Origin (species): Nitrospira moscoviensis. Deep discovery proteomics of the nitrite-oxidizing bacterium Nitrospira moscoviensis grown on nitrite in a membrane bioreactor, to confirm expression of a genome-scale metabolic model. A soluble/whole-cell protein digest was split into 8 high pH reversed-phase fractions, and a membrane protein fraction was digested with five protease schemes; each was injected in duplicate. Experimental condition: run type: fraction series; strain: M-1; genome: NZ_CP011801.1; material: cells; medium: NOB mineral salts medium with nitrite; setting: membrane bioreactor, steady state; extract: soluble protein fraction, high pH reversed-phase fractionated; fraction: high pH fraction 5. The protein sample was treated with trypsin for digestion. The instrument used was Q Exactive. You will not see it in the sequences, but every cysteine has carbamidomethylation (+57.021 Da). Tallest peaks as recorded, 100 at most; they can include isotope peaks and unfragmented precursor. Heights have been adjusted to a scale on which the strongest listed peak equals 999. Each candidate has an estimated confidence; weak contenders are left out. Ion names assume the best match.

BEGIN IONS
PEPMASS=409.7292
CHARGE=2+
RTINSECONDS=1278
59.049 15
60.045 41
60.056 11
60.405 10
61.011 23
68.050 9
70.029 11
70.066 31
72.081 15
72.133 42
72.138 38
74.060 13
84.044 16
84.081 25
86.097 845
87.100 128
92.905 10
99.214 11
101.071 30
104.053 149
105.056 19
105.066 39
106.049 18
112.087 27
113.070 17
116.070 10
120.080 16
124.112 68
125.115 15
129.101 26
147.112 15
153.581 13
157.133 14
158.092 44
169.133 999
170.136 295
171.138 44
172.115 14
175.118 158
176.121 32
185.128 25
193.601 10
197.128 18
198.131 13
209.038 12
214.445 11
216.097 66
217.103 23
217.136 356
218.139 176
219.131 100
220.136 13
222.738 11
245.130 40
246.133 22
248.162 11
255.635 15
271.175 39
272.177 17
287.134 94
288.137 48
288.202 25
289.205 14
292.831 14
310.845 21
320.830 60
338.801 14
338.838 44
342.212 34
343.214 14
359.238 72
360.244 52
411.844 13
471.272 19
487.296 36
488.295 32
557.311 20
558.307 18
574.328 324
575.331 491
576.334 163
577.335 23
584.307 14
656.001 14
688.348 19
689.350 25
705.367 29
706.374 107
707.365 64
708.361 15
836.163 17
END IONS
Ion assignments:
ion	m/z
imm S	60.05
imm Q-NH3	84.04
imm L/I	86.10
imm L/I isotope	87.10
imm Q	101.07
imm M	104.05
imm M isotope	105.06
imm R-NH3	112.09
internal-AL-CO	157.13
y1-NH3	158.09
y1	175.12
y1 isotope	176.12
internal-AL	185.13
internal-SQ	216.10
internal-SQ isotope	217.10
a2	217.14
b2	245.13
y2-NH3	271.18
y2-NH3 isotope	272.18
internal-SQA	287.13
y2	288.20
y3-NH3	342.21
y3-NH3 isotope	343.21
y3	359.24
y4	487.30
y5	574.33
y6	705.37
Best match: LMSQALR
Estimated confidence: firm
Lower-ranked matches: none
Molecular formula: C34H63N11O10S
Error: -5.1 ppm
Share of listed intensity explained: 43%
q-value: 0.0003
Organism: Nitrospira moscoviensis
Neutral mass: 817.444 Da